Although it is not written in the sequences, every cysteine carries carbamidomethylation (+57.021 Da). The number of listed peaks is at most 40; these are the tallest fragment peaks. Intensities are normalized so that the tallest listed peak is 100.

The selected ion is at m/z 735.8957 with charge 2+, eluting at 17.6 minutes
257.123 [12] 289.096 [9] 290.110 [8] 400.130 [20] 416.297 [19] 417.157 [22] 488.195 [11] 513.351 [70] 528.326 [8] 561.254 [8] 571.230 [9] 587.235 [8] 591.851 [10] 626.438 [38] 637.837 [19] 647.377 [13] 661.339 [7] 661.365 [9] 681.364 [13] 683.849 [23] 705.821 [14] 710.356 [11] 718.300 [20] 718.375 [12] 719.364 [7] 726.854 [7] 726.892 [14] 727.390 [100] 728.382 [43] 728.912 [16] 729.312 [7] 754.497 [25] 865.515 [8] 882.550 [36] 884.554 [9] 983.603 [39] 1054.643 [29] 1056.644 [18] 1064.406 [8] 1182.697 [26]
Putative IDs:
1. CQQATQQLPLKR (confidence 0.99)
Modified residues: only the fixed ones | Molecular formula: C61H107N21O19S | Precursor error: -0.3 ppm | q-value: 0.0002 | Observed mass: 1469.777 Da
Labelled peaks: 257.123 [int(QQ)], 289.096 [b2], 400.130 [b3-NH3], 416.297 [y3], 417.157 [b3], 488.195 [b4], 513.351 [y4], 571.230 [b5-H2O], 591.851 [y10²⁺], 626.438 [y5], 647.377 [y11-NH3²⁺], 726.892 [p-H2O²⁺], 727.390 [p-NH3²⁺], 754.497 [y6], 865.515 [y7-NH3], 882.550 [y7], 983.603 [y8], 1054.643 [y9], 1182.697 [y10]

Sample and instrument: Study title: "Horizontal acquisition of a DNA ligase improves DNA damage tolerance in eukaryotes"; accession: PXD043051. Organism: Adineta vaga. Experimental condition: material: whole animal soluble protein extract. Protease for the digest: trypsin. Acquisition instrument: timsTOF Pro.